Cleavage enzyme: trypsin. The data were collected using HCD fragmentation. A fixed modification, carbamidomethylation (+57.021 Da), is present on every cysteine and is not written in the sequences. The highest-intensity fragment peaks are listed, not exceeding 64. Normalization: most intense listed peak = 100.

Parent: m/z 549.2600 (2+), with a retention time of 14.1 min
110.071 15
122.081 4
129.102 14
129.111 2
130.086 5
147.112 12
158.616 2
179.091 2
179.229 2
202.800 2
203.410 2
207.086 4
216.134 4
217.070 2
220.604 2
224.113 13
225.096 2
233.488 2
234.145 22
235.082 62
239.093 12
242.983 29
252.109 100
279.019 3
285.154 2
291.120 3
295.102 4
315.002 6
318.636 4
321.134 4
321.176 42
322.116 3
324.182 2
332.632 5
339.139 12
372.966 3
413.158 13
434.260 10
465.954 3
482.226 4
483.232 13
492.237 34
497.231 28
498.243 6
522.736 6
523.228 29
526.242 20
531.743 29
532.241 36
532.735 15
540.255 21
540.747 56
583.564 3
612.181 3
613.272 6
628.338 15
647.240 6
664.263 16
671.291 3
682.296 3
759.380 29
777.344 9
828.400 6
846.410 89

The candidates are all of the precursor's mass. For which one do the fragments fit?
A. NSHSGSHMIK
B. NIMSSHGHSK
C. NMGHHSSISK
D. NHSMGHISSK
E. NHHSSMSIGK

Best fit: D
Matches (b and y ions) = 4 for A, 3 for B, 6 for C, 13 for D and 4 for E.

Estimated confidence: 99%
Peak assignments:
- 147.112: y1
- 234.145: y2
- 321.176: y3
- 434.260: y4
- 628.338: y6
- 759.380: y7
- 846.410: y8
- 492.237: y9^2+
- 252.109: b2
- 339.139: b3
- 664.263: b6
- 332.632: b6^2+
- 777.344: b7
- 129.102: y1-18
- 130.086: y1-17
- 216.134: y2-18
- 828.400: y8-18
- 483.232: y9-18^2+
- 235.082: b2-17
- 321.134: b3-18
- 322.116: b3-17
- 647.240: b6-17
- 224.113: a2
- 540.255: parent-18^2+
- 540.747: parent-17^2+
- 207.086: internal HS-18
- 225.096: internal HS
- 413.158: internal HSMG
- 110.071: imm(H)